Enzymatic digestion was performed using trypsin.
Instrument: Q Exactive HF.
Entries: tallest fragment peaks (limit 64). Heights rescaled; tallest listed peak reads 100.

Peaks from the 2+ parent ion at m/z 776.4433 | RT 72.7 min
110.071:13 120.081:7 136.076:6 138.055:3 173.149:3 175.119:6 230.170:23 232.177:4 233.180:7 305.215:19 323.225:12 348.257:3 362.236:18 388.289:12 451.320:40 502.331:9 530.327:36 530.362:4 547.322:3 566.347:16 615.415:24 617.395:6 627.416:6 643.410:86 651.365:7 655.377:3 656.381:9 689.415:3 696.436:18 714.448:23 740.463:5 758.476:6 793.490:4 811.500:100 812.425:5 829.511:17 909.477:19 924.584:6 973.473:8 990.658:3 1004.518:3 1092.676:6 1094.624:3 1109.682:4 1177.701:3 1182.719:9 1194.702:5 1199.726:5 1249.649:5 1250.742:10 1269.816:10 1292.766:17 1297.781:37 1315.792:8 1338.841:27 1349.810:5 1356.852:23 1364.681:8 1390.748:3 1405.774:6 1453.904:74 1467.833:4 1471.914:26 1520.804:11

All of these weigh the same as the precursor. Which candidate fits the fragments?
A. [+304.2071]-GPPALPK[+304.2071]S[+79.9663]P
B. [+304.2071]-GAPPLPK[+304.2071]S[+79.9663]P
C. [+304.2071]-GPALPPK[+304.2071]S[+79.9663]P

Selected: C, [+304.2071]-GPALPPK[+304.2071]S[+79.9663]P.

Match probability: 99%
Assignments:
intact tag	305.215
b1	362.236
a3	502.331
b3	530.327
a4	615.415
y3-H3PO4	617.395
int(PPK[+304.2071])	627.416
b4	643.410
y4-H3PO4	714.448
b5	740.463
y5-H3PO4	811.500
y4	812.425
y5	909.477
y6-H3PO4	924.584
y8-H3PO4	1092.676
b7	1269.816
b8-H3PO4	1338.841